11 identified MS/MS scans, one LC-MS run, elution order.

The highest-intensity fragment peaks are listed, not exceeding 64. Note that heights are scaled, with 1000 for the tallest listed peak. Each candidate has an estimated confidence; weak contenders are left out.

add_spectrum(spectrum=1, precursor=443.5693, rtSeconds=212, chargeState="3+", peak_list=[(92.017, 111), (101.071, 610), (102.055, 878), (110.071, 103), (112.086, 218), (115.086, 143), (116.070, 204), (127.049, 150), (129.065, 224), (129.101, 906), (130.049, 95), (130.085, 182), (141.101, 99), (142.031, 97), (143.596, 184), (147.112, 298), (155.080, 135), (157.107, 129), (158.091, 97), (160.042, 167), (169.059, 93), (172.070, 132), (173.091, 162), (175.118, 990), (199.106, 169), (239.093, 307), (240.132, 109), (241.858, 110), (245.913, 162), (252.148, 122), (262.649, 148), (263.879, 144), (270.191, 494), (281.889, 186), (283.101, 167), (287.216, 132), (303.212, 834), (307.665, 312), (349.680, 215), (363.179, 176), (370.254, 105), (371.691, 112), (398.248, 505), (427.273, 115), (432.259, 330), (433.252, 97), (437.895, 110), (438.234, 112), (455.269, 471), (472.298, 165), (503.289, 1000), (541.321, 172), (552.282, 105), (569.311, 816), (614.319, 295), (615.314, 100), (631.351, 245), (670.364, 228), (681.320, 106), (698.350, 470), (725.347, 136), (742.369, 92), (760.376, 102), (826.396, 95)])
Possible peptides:
1) RLQGNEQAEKR - 99%
Intensity explained: 61% | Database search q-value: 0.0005 | Organism: Nitrospira moscoviensis | Residues the ladder does not order: R1-L2, A8-E9
Peak labels: 175.118 y1, 303.212 y2, 503.289 y4, 252.148 y4^2, 631.351 y5, 270.191 b2, 398.248 b3, 455.269 b4, 569.311 b5, 698.350 b6, 349.680 b6^2, 157.107 y1-H2O, 158.091 y1-NH3, 143.596 y2-NH3^2, 614.319 y5-NH3, 307.665 y5-NH3^2, 371.691 y6-H2O^2, 552.282 b5-NH3, 681.320 b6-NH3, 370.254 a3, 427.273 a4, 541.321 a5, 437.895 p-NH3^3, 172.070 internal-GN, 101.071 Q immonium, 102.055 E immonium, 112.086 R-NH3 immonium, 438.234 p-NH3^3 iso1

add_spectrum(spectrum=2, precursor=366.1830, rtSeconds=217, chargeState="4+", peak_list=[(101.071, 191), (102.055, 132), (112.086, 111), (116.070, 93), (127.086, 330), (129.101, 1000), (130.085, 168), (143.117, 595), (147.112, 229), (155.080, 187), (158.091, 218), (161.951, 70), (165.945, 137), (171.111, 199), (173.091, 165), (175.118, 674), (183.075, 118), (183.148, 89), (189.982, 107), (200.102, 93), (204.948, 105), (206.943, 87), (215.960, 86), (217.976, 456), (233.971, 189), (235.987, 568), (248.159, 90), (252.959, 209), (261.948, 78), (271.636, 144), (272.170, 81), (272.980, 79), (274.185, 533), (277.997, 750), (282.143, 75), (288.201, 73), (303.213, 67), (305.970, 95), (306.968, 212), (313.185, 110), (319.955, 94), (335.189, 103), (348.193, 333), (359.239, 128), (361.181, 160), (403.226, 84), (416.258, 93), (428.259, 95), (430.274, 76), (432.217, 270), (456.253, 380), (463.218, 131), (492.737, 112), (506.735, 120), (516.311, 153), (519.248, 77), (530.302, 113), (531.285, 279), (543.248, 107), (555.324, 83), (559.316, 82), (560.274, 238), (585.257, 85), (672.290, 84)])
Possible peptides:
1) ETKPTDRDSPSTK - 90%
Intensity explained: 21% | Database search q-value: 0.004 | Organism: Nitrospira moscoviensis | Residues the ladder does not order: E1-P4, T5-P10
Peak labels: 147.112 y1, 248.159 y2, 335.189 y3, 456.253 b4, 129.101 y1-H2O, 130.085 y1-NH3, 116.070 y2-NH3^2, 463.218 b8-H2O^2, 506.735 b9-H2O^2, 102.055 a1, 112.086 R-NH3 immonium

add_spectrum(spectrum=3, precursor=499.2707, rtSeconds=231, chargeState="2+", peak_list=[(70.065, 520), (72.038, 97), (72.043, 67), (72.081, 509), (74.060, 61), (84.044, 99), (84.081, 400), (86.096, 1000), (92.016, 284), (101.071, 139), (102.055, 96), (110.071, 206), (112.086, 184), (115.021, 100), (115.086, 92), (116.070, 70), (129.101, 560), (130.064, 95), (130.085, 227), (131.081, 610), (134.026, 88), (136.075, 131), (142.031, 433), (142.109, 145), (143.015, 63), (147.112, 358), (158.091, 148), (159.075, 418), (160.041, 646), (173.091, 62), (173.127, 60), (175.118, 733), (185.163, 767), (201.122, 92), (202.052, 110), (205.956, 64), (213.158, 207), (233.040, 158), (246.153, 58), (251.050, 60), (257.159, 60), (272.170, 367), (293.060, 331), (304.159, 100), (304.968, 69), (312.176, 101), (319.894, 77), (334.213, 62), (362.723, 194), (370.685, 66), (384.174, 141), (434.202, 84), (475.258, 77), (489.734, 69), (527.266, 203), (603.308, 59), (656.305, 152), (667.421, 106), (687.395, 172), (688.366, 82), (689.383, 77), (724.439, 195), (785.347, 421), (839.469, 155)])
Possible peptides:
1) SADGPARPVK - 90%
Intensity explained: 33% | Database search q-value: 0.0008 | Organism: Nitrospira moscoviensis | Residues the ladder does not order: S1-A2, P5-V9
Peak labels: 147.112 y1, 667.421 y6, 334.213 y6^2, 724.439 y7, 362.723 y7^2, 839.469 y8, 159.075 b2, 129.101 y1-H2O, 130.085 y1-NH3, 131.081 a2, 70.065 P immonium, 72.081 V immonium, 84.081 K-NH3 immonium, 112.086 R-NH3 immonium

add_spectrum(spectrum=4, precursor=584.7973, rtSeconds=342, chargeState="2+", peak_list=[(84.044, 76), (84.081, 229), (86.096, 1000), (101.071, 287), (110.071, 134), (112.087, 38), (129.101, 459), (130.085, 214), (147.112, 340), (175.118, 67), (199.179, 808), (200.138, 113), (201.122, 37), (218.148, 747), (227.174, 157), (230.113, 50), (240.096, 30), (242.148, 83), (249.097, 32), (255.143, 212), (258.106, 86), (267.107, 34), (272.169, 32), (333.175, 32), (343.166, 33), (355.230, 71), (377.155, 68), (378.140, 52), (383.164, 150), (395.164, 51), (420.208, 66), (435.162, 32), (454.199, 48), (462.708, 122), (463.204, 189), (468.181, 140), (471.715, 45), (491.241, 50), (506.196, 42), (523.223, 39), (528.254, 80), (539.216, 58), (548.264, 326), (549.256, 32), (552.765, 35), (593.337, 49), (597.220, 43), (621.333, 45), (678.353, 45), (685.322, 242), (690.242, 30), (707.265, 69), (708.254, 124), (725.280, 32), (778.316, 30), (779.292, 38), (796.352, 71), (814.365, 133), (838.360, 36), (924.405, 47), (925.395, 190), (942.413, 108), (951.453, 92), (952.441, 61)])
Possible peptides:
1) LIQEHGASDAK - 99%
Intensity explained: 83% | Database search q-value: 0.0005 | Organism: Nitrospira moscoviensis | Residues the ladder does not order: none
Peak labels: 147.112 y1, 218.148 y2, 333.175 y3, 420.208 y4, 491.241 y5, 548.264 y6, 685.322 y7, 343.166 y7^2, 814.365 y8, 942.413 y9, 471.715 y9^2, 528.254 y10^2, 227.174 b2, 355.230 b3, 621.333 b5, 678.353 b6, 951.453 b9, 129.101 y1-H2O, 130.085 y1-NH3, 200.138 y2-H2O, 201.122 y2-NH3, 796.352 y8-H2O, 924.405 y9-H2O, 925.395 y9-NH3, 462.708 y9-H2O^2, 463.204 y9-NH3^2, 199.179 a2, 593.337 a5, 230.113 internal-QE-CO, 240.096 internal-QE-H2O, 242.148 internal-IQ, 249.097 internal-EH-H2O, 258.106 internal-QE, 267.107 internal-EH, 377.155 internal-QEH-H2O, 395.164 internal-QEH, 84.044 E-H2O immonium, 84.081 K-NH3 immonium, 86.096 L/I immonium, 101.071 Q immonium, 110.071 H immonium

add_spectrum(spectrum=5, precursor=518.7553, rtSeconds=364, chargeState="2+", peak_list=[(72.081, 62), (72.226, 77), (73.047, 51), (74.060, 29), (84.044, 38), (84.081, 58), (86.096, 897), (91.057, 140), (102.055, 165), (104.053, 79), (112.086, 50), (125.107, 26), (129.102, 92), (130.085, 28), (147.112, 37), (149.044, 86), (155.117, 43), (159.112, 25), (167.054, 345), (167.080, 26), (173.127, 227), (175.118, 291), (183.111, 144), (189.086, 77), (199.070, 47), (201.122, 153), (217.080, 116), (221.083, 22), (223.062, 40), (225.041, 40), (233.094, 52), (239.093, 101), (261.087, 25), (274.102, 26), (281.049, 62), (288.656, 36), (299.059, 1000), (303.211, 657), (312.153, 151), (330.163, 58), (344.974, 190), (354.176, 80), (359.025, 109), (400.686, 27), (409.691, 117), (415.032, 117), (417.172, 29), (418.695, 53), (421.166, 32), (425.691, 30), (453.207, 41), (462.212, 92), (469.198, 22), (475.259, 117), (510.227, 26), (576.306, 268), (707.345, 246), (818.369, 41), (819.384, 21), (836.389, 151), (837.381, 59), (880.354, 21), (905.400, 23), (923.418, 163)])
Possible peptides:
1) LSEMTGDKR - 99%
Intensity explained: 61% | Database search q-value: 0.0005 | Residues the ladder does not order: G6-D7
Peak labels: 175.118 y1, 303.211 y2, 475.259 y4, 576.306 y5, 288.656 y5^2, 707.345 y6, 354.176 y6^2, 836.389 y7, 418.695 y7^2, 923.418 y8, 462.212 y8^2, 201.122 b2, 330.163 b3, 818.369 y7-H2O, 409.691 y7-H2O^2, 905.400 y8-H2O, 453.207 y8-H2O^2, 183.111 b2-H2O, 312.153 b3-H2O, 173.127 a2, 189.086 internal-SE-CO, 199.070 internal-SE-H2O, 217.080 internal-SE, 233.094 internal-MT, 261.087 internal-EM, 274.102 internal-TGD, 74.060 T immonium, 84.044 E-H2O immonium, 84.081 K-NH3 immonium, 86.096 L/I immonium, 102.055 E immonium, 104.053 M immonium, 112.086 R-NH3 immonium

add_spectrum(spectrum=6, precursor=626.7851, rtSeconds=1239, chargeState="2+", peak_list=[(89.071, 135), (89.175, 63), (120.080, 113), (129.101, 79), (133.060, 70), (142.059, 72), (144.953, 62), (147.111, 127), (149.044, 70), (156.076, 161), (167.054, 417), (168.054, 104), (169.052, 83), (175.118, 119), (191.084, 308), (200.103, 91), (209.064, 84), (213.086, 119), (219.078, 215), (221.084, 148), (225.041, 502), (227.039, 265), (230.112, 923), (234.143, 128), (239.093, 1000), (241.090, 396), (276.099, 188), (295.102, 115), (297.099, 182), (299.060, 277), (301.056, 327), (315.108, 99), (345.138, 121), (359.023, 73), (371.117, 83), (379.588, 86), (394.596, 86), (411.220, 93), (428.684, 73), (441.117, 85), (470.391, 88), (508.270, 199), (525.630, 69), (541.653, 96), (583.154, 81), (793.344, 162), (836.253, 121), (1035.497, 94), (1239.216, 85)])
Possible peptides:
1) M[Oxidation]AGAIEEDSVSK - 90%
Intensity explained: 14% | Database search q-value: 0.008 | Organism: Nitrospira moscoviensis | Residues the ladder does not order: M1-A2, A4-I5, E6-V10
Peak labels: 147.111 y1, 234.143 y2, 793.344 y7, 219.078 b2, 276.099 b3, 129.101 y1-H2O, 191.084 a2

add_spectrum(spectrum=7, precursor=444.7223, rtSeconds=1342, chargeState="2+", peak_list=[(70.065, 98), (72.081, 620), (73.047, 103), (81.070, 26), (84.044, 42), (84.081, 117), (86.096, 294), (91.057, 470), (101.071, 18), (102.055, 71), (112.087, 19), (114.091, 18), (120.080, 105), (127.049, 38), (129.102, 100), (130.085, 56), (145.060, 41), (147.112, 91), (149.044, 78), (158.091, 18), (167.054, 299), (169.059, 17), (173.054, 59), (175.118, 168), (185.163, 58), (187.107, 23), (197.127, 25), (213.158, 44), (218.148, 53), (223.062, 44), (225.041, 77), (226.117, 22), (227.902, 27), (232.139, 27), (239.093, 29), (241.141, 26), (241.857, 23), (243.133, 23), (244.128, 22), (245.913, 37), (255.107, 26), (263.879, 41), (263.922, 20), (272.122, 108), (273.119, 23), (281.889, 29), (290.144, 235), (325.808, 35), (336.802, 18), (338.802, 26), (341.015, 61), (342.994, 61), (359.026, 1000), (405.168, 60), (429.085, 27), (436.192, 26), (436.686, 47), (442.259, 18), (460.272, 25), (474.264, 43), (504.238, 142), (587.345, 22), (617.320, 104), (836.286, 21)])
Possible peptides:
1) GDVLVDDR - 99%
Intensity explained: 33% | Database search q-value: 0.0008 | Organism: Nitrospira moscoviensis | Residues the ladder does not order: G1-D2
Peak labels: 175.118 y1, 290.144 y2, 405.168 y3, 504.238 y4, 617.320 y5, 173.054 b2, 272.122 b3, 158.091 y1-NH3, 273.119 y2-NH3, 145.060 a2, 244.128 a3, 72.081 V immonium, 86.096 L/I immonium, 112.087 R-NH3 immonium

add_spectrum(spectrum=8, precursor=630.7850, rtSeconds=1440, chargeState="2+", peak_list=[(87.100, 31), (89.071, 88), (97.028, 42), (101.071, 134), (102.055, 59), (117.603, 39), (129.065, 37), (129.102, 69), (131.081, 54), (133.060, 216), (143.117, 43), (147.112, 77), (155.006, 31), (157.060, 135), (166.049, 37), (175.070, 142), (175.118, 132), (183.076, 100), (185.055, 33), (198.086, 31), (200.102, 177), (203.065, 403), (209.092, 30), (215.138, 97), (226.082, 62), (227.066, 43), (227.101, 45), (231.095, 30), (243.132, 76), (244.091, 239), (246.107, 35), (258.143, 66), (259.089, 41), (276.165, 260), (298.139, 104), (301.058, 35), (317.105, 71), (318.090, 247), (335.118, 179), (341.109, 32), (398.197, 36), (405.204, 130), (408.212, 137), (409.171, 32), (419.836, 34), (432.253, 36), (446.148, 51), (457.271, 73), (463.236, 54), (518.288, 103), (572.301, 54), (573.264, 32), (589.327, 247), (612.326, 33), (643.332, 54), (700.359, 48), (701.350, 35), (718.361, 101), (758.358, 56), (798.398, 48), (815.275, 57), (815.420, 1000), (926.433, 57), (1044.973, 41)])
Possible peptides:
1) SDDQPEAIETR - 99%
Intensity explained: 64% | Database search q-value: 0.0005 | Organism: Nitrospira moscoviensis | Residues the ladder does not order: S1-D2
Peak labels: 175.118 y1, 276.165 y2, 405.204 y3, 518.288 y4, 589.327 y5, 718.361 y6, 815.420 y7, 408.212 y7^2, 203.065 b2, 318.090 b3, 446.148 b4, 572.301 y5-NH3, 700.359 y6-H2O, 701.350 y6-NH3, 798.398 y7-NH3, 463.236 y8-H2O^2, 185.055 b2-H2O, 175.070 a2, 209.092 internal-PE-H2O, 215.138 internal-IE-CO, 227.101 internal-PE, 231.095 internal-ET, 243.132 internal-IE, 244.091 internal-DQ, 298.139 internal-PEA, 101.071 Q immonium, 102.055 E immonium

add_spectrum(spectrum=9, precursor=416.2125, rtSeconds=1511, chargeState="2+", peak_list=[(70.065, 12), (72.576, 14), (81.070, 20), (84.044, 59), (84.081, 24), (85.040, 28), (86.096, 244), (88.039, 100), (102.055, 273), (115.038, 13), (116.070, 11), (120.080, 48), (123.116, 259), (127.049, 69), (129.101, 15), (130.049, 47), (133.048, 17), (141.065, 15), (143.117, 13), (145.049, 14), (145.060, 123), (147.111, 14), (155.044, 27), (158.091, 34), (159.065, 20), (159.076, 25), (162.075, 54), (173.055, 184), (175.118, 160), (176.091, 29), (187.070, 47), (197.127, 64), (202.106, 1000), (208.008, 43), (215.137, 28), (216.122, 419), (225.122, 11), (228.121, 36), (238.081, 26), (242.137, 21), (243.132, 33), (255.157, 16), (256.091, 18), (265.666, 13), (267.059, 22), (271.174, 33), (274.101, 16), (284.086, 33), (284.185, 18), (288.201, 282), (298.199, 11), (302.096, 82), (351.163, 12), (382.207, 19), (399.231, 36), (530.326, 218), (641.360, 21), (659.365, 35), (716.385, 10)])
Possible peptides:
1) DGEIEIR - 99%
Intensity explained: 43% | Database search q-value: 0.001 | Organism: Nitrospira moscoviensis | Residues the ladder does not order: I4-E5
Peak labels: 175.118 y1, 288.201 y2, 530.326 y4, 265.666 y4^2, 659.365 y5, 716.385 y6, 173.055 b2, 302.096 b3, 158.091 y1-NH3, 271.174 y2-NH3, 399.231 y3-H2O, 641.360 y5-H2O, 155.044 b2-H2O, 284.086 b3-H2O, 88.039 a1, 145.060 a2, 274.101 a3, 84.044 E-H2O immonium, 86.096 L/I immonium, 102.055 E immonium

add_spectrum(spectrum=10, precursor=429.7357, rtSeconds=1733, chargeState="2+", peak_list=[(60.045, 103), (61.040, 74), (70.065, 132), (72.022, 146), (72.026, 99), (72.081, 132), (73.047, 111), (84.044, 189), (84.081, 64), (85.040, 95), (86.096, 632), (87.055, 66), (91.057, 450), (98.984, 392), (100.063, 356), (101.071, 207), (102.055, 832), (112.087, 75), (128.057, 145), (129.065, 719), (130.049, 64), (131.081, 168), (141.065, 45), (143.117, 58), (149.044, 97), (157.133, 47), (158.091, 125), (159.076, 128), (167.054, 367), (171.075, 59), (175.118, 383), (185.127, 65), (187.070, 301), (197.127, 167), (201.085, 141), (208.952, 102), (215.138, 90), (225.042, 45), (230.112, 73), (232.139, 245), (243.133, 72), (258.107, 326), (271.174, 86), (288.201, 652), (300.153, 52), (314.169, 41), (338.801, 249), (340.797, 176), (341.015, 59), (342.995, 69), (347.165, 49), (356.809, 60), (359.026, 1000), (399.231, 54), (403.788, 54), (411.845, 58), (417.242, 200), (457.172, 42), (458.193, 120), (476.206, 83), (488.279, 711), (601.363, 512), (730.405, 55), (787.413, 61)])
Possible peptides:
1) AGELAELR - 99%
Intensity explained: 47% | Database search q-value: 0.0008 | Organism: Nitrospira moscoviensis | Residues the ladder does not order: A1-G2
Peak labels: 175.118 y1, 288.201 y2, 417.242 y3, 488.279 y4, 601.363 y5, 730.405 y6, 129.065 b2, 258.107 b3, 158.091 y1-NH3, 271.174 y2-NH3, 399.231 y3-H2O, 101.071 a2, 230.112 a3, 300.153 internal-GEL, 314.169 internal-ELA, 84.044 E-H2O immonium, 86.096 L/I immonium, 102.055 E immonium, 112.087 R-NH3 immonium

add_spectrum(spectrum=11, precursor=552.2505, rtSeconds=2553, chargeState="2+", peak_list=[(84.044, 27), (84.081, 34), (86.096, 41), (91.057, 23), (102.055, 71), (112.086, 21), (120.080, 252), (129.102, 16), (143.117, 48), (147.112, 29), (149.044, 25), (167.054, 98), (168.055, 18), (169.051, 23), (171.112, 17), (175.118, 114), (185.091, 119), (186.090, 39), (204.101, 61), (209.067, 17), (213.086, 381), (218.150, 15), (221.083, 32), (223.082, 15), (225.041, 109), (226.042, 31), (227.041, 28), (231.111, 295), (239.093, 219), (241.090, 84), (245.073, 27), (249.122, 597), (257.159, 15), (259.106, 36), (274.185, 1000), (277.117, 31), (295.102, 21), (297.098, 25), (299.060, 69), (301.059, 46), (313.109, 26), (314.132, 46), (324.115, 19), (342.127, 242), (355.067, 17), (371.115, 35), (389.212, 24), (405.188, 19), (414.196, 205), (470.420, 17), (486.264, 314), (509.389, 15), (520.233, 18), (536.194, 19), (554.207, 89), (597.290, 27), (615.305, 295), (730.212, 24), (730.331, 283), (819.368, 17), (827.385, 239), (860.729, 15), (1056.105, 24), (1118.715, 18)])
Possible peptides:
1) EFPDEPDVR - 99%
Intensity explained: 72% | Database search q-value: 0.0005 | Organism: Nitrospira moscoviensis | Residues the ladder does not order: E1-F2
Peak labels: 175.118 y1, 274.185 y2, 389.212 y3, 486.264 y4, 615.305 y5, 730.331 y6, 827.385 y7, 414.196 y7^2, 277.117 b2, 257.159 y2-NH3, 597.290 y5-H2O, 405.188 y7-H2O^2, 259.106 b2-H2O, 102.055 a1, 249.122 a2, 185.091 internal-PD-CO, 213.086 internal-PD, 245.073 internal-DE, 324.115 internal-PDE-H2O, 342.127 internal-PDE, 554.207 internal-PDEPD, 84.044 E-H2O immonium, 112.086 R-NH3 immonium, 120.080 F immonium

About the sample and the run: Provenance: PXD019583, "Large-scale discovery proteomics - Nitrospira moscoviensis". Biological source: Nitrospira moscoviensis. Conditions of this sample: run type: fraction series; strain: M-1; genome: NZ_CP011801.1; material: cells; medium: NOB mineral salts medium with nitrite; setting: membrane bioreactor, steady state; extract: soluble protein fraction, high pH reversed-phase fractionated; fraction: high pH fraction 1. The peptides come from proteins digested with trypsin. Spectrometer: Q Exactive.